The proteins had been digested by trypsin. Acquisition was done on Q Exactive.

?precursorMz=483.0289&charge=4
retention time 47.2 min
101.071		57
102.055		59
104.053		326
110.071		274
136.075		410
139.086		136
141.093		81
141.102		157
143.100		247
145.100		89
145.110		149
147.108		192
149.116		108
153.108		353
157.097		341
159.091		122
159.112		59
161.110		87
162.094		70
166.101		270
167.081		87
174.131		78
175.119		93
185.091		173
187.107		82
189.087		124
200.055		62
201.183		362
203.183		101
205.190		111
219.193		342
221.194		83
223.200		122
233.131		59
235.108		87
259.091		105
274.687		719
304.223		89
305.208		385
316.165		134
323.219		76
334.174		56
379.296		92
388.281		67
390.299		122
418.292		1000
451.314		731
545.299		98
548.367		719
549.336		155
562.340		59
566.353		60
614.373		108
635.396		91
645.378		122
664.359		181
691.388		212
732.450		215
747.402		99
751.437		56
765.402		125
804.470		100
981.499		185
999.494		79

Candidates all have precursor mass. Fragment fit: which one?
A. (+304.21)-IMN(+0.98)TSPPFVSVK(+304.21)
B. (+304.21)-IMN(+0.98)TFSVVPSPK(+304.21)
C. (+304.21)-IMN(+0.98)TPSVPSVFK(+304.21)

Candidate B: (+304.21)-IMN(+0.98)TFSVVPSPK(+304.21). Looking at matched b and y ions, we get 5 for A, 10 for B and 5 for C.

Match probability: 99%
Matched peaks:
104.053 imm M
157.097 int PS-CO
159.112 int SV-CO
167.081 int PS-H2O
185.091 int PS
187.107 int SV
235.108 int FS
274.687 y2++
305.208 cleaved tag
334.174 int FSV
390.299 a1
418.292 b1
451.314 y1
548.367 y2
549.336 b2
635.396 y3
664.359 b3
732.450 y4
747.402 b4-H2O
765.402 b4
981.499 b6-H2O
999.494 b6